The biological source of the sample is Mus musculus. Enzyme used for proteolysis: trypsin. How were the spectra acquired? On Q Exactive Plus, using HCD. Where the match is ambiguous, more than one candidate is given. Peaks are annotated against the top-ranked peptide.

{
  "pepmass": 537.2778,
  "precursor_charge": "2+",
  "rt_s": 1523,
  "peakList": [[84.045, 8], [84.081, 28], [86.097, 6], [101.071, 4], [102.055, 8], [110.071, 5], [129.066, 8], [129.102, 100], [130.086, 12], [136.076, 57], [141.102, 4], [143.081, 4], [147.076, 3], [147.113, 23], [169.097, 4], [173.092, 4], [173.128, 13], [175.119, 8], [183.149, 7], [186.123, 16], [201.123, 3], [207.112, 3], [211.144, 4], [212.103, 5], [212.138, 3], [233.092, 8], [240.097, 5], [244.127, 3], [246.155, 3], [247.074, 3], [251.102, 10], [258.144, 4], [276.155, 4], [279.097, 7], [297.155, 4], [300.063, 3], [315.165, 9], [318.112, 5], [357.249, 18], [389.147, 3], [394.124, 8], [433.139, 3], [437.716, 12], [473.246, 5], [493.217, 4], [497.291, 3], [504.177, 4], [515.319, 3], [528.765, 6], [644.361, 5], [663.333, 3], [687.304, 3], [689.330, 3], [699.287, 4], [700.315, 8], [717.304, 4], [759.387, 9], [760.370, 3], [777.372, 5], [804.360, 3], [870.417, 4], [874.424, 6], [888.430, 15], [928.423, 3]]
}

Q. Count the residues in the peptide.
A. Residues: 10.

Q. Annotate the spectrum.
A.
imm E-H2O 84.045
imm K-NH3 84.081
imm L/I 86.097
imm E 102.055
y1-H2O 129.102
y1-NH3 130.086
y1 147.113
b2-NH3 169.097
b2 186.123
b3-H2O 297.155
b3 315.165
y3 357.249
y5 515.319
prec-NH3^2+ 528.765
y6 644.361
b7-H2O 699.287
b7 717.304
y7 759.387
y8-H2O 870.417
y8 888.430

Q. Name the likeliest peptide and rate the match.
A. GKEDEGTPIK
Conf.: 0.99

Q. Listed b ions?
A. b2, b3 and b7.

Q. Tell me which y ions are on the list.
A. y1, y3, y5, y6, y7 and y8.